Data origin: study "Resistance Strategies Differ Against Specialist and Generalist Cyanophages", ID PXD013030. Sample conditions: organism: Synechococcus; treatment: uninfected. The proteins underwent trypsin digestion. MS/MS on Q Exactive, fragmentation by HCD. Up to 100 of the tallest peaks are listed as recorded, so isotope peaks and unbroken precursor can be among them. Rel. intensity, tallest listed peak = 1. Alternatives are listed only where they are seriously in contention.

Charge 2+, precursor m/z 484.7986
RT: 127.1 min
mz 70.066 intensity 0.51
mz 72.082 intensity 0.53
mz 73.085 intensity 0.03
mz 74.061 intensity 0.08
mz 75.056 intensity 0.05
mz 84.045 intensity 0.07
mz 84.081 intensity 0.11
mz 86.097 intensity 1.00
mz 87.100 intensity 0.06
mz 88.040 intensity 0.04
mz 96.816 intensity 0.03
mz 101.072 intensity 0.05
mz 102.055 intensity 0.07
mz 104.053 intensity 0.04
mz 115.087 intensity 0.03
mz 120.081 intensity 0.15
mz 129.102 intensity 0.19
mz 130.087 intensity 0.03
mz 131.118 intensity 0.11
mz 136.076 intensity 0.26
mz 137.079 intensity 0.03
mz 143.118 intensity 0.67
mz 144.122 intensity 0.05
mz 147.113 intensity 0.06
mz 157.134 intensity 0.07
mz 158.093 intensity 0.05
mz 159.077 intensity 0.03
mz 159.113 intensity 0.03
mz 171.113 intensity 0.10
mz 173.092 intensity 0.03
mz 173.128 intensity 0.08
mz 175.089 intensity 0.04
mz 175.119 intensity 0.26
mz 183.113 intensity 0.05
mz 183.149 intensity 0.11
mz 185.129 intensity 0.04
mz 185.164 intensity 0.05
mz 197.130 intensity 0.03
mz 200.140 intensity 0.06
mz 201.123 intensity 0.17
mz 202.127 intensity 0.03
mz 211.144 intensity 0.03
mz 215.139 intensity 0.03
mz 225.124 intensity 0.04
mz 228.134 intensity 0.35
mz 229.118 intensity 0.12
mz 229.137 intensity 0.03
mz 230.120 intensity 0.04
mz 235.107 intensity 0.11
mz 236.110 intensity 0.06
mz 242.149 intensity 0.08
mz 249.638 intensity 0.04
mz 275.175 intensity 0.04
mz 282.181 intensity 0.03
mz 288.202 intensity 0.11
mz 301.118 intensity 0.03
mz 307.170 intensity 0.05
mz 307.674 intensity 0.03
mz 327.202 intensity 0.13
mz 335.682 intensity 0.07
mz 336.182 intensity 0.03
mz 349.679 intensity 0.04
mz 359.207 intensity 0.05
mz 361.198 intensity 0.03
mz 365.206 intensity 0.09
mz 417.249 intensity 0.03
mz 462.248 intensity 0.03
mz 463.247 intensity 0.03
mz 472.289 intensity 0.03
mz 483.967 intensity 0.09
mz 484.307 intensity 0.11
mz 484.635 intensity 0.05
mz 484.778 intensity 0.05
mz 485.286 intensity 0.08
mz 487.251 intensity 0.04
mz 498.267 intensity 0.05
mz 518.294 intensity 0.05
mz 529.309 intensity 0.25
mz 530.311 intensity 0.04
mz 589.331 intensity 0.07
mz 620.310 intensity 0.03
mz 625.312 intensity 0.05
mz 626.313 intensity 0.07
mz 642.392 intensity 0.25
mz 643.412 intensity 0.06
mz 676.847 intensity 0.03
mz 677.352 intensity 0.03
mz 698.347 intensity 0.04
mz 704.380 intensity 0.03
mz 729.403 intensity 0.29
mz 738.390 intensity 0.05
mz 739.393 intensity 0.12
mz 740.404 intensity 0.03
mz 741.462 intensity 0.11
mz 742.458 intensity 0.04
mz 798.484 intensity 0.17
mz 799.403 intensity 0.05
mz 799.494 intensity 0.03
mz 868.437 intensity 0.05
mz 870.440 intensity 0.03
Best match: (+57.02)-IGVIGLPSR (fairly high, 85%); or other (very low, 15%)
Modified residues: carbamidomethylation on the N-terminus
Calculated mass: 967.5815 Da
Share of listed intensity explained: 51%
Neutral mass: 967.583 Da
Marked peaks: 70.066 -> imm. P | 72.082 -> imm. V | 73.085 -> imm. V isotope | 86.097 -> imm. L/I | 87.100 -> imm. L/I isotope | 143.118 -> a(1) | 144.122 -> a(1) isotope | 158.093 -> y(1)-NH3 | 171.113 -> b(1) | 175.119 -> y(1) | 183.149 -> LP-CO internal | 200.140 -> a(2) | 211.144 -> LP internal | 228.134 -> b(2) | 229.137 -> b(2) isotope | 327.202 -> b(3) | 359.207 -> y(3) | 472.289 -> y(4) | 529.309 -> y(5) | 530.311 -> y(5) isotope | 642.392 -> y(6) | 741.462 -> y(7) | 798.484 -> y(8) | 799.494 -> y(8) isotope